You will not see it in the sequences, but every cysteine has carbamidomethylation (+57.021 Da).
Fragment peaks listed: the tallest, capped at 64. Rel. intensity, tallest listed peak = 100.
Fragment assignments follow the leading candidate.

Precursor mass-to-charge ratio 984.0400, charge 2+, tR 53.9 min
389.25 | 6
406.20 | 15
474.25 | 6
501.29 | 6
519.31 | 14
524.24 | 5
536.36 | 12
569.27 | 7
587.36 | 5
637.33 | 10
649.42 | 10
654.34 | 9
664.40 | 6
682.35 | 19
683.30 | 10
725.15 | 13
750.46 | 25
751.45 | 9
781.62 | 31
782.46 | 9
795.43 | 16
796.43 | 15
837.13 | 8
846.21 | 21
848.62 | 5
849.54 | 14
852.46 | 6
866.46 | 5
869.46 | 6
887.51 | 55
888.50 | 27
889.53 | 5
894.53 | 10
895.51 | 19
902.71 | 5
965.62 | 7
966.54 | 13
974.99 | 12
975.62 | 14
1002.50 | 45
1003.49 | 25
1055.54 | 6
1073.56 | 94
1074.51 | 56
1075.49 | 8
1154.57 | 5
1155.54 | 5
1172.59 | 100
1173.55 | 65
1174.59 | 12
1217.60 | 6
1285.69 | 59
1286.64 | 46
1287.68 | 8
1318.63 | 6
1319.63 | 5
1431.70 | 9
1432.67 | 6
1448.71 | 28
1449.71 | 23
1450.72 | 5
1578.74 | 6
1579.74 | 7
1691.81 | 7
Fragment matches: 389.25 (y3); 536.36 (y4); 649.42 (y5); 750.46 (y6); 887.51 (y7); 1002.50 (y8); 1073.56 (y9); 1172.59 (y10); 1285.69 (y11); 1448.71 (y12); 725.15 (y12^2); 781.62 (y13^2); 846.21 (y14^2); 902.71 (y15^2); 406.20 (b3); 519.31 (b4); 682.35 (b5); 795.43 (b6); 894.53 (b7); 965.62 (b8); 1217.60 (b10); 1318.63 (b11); 1431.70 (b12); 1578.74 (b13); 1691.81 (b14); 869.46 (y7-H2O); 1055.54 (y9-H2O); 1154.57 (y10-H2O); 1155.54 (y10-NH3); 837.13 (y14-H2O^2); 501.29 (b4-H2O); 664.40 (b5-H2O); 654.34 (a5); 866.46 (a7); 974.99 (prec-H2O^2); 683.30 (b5 M+1); 751.45 (y6 M+1); 888.50 (y7 M+1); 1003.49 (y8 M+1); 1074.51 (y9 M+1); 1173.55 (y10 M+1); 1286.64 (y11 M+1); 1319.63 (b11 M+1); 1432.67 (b12 M+1); 1449.71 (y12 M+1); 1579.74 (b13 M+1)
Proposed sequence: YLELYIVADHTLFLTR, almost certain, 99%
Calculated mass: 1966.0564 Da; Error: +4.6 ppm; Matched intensity: 85%; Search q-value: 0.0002; Neutral mass: 1966.065 Da; Residues the ladder does not order: T15-R16

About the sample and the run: Sample details: run type: standard; material: synthetic tryptic peptide pool. Tandem mass spectra were obtained on Orbitrap Fusion ETD by means of CID fragmentation. Expect fragment mass errors of up to 0.5 m/z. The peptides are synthetic standards.